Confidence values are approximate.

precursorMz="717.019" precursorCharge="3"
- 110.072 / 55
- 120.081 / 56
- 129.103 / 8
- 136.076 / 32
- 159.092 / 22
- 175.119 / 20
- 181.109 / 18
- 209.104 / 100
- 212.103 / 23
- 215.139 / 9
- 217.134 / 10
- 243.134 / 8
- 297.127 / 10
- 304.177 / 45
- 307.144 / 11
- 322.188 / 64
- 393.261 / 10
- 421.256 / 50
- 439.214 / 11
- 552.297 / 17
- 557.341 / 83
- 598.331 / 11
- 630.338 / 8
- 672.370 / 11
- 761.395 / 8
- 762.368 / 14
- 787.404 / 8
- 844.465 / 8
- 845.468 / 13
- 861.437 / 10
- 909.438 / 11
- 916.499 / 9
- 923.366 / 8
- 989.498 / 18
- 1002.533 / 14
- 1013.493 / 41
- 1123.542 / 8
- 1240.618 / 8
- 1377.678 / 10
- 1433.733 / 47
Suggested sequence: FPNYLHHVQPEDDPLATR
How sure: 90%
Mods: none; Chemical formula: C97H141N27O29; Monoisotopic mass: 2148.0389 Da; Measured neutral mass: 2148.035 Da; Residues whose order the peaks leave open: F1-H6, V8-Q9, P10-D12, P14-T17
Peak annotations:
  110.072 imm. H
  120.081 imm. F
  136.076 imm. Y
  175.119 y1
  217.134 a2
  557.341 y5
  672.370 y6
  762.368 internal PNYLHH
  909.438 b7
  1013.493 y9
  1123.542 y10-H2O
  1240.618 y11
  1377.678 y12

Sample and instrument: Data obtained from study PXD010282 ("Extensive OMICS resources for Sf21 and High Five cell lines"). Species in the dataset: Spodoptera frugiperda and Trichoplusia ni. The sample: strain: Sf21; material: cells; extract: tryptic peptides, high pH reversed-phase prefractionated; method: MaxQuant Andromeda peak list, HCD FTMS. Enzymatic digestion was performed using trypsin. The peak lists were processed by MaxQuant, which moves fragments of known charge to their 1+ m/z.